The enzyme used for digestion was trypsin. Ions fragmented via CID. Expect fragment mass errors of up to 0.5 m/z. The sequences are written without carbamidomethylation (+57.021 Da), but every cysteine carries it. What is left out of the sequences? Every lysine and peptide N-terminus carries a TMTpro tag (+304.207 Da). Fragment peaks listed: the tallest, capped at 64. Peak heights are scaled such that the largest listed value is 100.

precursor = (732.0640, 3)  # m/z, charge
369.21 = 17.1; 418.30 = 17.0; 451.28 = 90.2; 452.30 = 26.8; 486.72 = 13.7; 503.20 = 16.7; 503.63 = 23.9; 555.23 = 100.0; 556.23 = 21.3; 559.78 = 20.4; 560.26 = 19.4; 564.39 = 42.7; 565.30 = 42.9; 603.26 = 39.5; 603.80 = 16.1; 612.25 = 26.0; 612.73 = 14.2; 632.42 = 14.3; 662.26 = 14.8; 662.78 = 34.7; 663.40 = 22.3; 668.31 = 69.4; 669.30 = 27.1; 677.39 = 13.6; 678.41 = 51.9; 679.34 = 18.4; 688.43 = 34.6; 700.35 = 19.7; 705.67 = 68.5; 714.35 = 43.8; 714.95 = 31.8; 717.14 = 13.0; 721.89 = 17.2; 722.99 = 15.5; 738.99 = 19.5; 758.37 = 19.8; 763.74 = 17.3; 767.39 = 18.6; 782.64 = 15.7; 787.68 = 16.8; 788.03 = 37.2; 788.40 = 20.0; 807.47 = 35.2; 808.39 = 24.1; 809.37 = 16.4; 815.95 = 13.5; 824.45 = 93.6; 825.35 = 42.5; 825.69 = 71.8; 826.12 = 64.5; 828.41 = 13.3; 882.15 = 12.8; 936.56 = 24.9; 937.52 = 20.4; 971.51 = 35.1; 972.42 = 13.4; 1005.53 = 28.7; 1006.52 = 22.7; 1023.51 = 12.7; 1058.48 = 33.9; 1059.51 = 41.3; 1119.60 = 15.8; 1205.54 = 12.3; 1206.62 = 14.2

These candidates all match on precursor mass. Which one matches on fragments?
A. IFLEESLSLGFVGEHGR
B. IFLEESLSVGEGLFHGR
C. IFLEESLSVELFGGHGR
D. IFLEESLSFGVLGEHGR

Result: D, IFLEESLSFGVLGEHGR. Matched b and y ions stand at 11 for A, 10 for B, 10 for C and 14 for D.

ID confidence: very high
Ions assigned: y3 (369.21); b1 (418.30); y9++ (486.72); y5 (555.23); y5 iso1 (556.23); b2 (565.30); b8++ (612.25); y6 (668.31); y6 iso1 (669.30); b3 (678.41); b3 iso1 (679.34); b10++ (714.35); y7 (767.39); b4 (807.47); y8 (824.45); y8 iso1 (825.35); b5 (936.56); y9 (971.51); y9 iso1 (972.42); b6-H2O (1005.53); b6-H2O iso1 (1006.52); b6 (1023.51); y10 (1058.48)